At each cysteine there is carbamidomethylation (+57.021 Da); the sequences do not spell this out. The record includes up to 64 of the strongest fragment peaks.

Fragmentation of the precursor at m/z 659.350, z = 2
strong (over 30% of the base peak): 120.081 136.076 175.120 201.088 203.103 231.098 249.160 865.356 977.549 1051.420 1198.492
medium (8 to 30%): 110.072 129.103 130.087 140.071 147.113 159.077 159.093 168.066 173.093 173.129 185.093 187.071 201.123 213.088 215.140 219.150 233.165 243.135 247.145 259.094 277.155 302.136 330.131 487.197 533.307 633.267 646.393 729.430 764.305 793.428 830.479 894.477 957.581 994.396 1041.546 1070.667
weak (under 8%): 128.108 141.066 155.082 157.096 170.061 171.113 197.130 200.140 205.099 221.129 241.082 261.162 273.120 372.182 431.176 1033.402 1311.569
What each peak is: 175.120 -> y1 +R, 533.307 -> y5, 646.393 -> y6 +L, 793.428 -> y7 +M(ox), 894.477 -> y8 +T, 1041.546 -> y9 +F, 277.155 -> b2 +YI, 729.430 -> y7-CH4SO, 830.479 -> y8-CH4SO, 977.549 -> y9-CH4SO, 249.160 -> a2, 120.081 -> imm F, 136.076 -> imm Y
Proposed peptides:
1. YIFTM(ox)LSSLAR: 99%
Calculated monoisotopic mass: 1316.6799 Da
Matched intensity: 33%
Bonds covered: 6 of 10
Protein: DNA topoisomerase 2-alpha (TOP2A, P11388)
Species: Homo sapiens
Observed mass: 1316.685 Da
Residues the ladder does not order: Y1-I2, S7-A10

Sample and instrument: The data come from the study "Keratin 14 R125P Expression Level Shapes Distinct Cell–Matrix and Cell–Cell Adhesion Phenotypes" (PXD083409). The sample derives from Homo sapiens. Sample details: material: integrin adhesion complexes from keratinocytes; time: 72 h culture; extract: DTBP-crosslinked integrin adhesion complex isolation, in-gel trypsin digestion. Digested with trypsin. Run on Q Exactive HF.